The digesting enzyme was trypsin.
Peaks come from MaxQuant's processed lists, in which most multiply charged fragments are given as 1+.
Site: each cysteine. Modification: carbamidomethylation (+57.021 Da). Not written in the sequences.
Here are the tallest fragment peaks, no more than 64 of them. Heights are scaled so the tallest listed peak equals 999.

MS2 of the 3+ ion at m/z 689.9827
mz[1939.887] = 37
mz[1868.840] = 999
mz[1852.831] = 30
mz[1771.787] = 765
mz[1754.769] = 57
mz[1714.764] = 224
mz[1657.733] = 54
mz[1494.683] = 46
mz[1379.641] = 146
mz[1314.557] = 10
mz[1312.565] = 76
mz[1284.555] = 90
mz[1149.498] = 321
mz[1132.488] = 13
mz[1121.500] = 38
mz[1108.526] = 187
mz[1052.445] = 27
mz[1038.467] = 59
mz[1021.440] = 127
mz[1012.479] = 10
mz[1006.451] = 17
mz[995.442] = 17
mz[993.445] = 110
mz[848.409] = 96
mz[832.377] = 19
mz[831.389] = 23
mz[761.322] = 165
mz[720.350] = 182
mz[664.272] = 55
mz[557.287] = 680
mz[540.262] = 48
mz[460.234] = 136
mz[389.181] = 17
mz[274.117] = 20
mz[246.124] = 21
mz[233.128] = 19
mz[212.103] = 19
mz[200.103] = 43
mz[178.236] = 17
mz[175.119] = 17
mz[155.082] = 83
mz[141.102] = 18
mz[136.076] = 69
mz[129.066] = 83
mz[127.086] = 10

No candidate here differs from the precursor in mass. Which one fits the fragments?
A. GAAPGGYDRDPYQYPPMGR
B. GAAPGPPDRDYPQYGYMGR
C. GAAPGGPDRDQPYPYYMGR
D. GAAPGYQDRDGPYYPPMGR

(A)
How many b and y ions match? 15 for A, 7 for B, 9 for C and 10 for D.

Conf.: 0.99
Fragment annotation: 175.119: y(1) | 460.234: y(4) | 557.287: y(5) | 720.350: y(6) | 848.409: y(7) | 1108.526: y(9) | 1379.641: y(11) | 1494.683: y(12) | 1657.733: y(13) | 1714.764: y(14) | 1771.787: y(15) | 1868.840: y(16) | 1939.887: y(17) | 129.066: b(2) | 200.103: b(3) | 540.262: y(5)-17 | 831.389: y(7)-17 | 1754.769: y(15)-17 | 127.086: internal PG-28 | 155.082: internal PG | 212.103: internal PGG | 389.181: internal PYQ | 136.076: imm Y